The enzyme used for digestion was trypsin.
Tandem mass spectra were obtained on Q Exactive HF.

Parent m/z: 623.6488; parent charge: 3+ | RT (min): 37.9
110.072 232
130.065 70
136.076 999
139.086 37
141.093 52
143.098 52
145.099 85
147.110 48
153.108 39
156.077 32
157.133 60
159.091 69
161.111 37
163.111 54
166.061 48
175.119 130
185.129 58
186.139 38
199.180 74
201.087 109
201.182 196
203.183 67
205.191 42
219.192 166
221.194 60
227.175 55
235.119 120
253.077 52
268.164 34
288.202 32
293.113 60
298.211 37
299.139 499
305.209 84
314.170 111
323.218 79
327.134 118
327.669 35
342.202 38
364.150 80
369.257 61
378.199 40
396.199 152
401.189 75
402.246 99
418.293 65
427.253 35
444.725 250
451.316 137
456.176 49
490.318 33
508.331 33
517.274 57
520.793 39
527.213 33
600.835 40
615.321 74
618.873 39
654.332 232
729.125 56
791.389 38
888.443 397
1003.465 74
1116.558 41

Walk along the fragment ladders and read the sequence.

The precursor is at m/z 623.6488, its charge is 3+, and its neutral mass is 1867.925 Da.

The y series is read from the C-terminus and starts from water plus a proton (19.018):
y1 175.119: +156.101 = R
y2 288.202: +113.083 = L/I
y3 402.246: +114.044 = N
y4 517.274: +115.028 = D
y5 654.332: +137.058 = H
y6 791.389: +137.057 = H
y7 888.443: +97.054 = P
y8 1003.465: +115.022 = D
y9 1116.558: +113.093 = L/I
MH+ exceeds the last y ion by 752.37, corresponding to a stretch that the mass alone does not identify

Take a proton (1.007) as the start and read the b series from the N-terminus:
b2 327.134: +326.127 = tentatively Y + Y
b3 456.176: +129.042 = E
b4 527.213: +71.037 = A

Between the cleavages of b 527.213 and y 1116.558, by the precursor mass: 226.17 = tentatively L/I + L/I

Putting the steps together: [326.127 Da]EA[226.17 Da]LDPHHDNLR. This is not a full sequence. Any L could be I.

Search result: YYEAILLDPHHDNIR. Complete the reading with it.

YY accounts for the 326.127 gap (calc. 326.127).
IL accounts for the 226.17 gap (calc. 226.168).
Peptide mass: 1867.922 Da (calculated).

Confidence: confident
Identified fragments: y1 (175.119), y2 (288.202), y3 (402.246), y4 (517.274), y5 (654.332), y5²⁺ (327.669), y6 (791.389), y6²⁺ (396.199), y7 (888.443), y7²⁺ (444.725), y8 (1003.465), y9 (1116.558), y10²⁺ (615.321), b2 (327.134), b3 (456.176), b4 (527.213), a2 (299.139), int(AI-CO) (157.133), int(AI) (185.129), int(IL-CO) (199.180), int(EA) (201.087), int(IL) (227.175), int(PH) (235.119), int(YE) (293.113), int(AIL) (298.211), int(EAI) (314.170), int(LLD) (342.202), int(YEA) (364.150), int(EAIL) (427.253), imm. H (110.072), imm. Y (136.076)